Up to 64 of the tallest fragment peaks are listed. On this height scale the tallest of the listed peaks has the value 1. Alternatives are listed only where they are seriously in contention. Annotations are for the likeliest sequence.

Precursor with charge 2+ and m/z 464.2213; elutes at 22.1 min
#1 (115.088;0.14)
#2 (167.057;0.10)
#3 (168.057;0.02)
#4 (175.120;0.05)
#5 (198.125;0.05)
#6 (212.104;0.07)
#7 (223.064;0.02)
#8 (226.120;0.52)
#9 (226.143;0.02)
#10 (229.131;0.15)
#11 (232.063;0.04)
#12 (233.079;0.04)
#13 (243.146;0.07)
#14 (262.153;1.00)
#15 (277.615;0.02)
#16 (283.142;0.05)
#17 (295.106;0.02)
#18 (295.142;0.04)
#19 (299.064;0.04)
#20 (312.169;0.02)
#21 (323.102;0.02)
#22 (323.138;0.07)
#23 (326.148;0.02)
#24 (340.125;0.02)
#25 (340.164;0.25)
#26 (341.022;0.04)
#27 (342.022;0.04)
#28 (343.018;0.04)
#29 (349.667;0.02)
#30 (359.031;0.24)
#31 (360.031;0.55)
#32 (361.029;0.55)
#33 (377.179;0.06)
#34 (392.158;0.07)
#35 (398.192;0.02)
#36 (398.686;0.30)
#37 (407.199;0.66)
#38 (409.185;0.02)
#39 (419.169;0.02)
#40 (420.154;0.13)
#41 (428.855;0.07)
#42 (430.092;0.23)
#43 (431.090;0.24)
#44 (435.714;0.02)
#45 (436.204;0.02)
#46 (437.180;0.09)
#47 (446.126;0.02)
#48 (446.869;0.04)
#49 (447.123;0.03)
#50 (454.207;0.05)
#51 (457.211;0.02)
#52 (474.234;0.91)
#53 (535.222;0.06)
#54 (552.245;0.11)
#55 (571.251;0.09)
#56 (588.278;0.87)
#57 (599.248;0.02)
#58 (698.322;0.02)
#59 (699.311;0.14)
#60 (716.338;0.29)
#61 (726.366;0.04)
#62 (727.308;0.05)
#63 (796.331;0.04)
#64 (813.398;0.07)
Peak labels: y1 at 175.12 | y2 at 262.15 | y3 at 377.18 | y4 at 474.23 | y5 at 588.28 | y6 at 716.34 | y7 at 813.40 | y7 2+ at 407.20 | y8 2+ at 435.71 | b3 at 212.10 | b4 at 340.16 | b5 at 454.21 | y4-NH3 at 457.21 | y5-NH3 at 571.25 | y6-H2O at 698.32 | y6-NH3 at 699.31 | y6-H2O 2+ at 349.67 | y7-H2O 2+ at 398.19 | y7-NH3 2+ at 398.69 | b4-NH3 at 323.14 | b5-NH3 at 437.18 | a4 at 312.17 | int. PQ-CO at 198.13 | int. PQ at 226.12 | int. GPQ at 283.14 | int. PQNPD at 552.25
Assignment: GGPQNPDSR
Estimated confidence: confident
Modifications: none
Molecular formula: C36H58N14O15
Theoretical neutral mass: 926.4206 Da
Mass error: +8.0 ppm
Matched intensity: 64%

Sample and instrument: The sample material stems from Homo sapiens. The protease used was trypsin. Peptides were fragmented with HCD.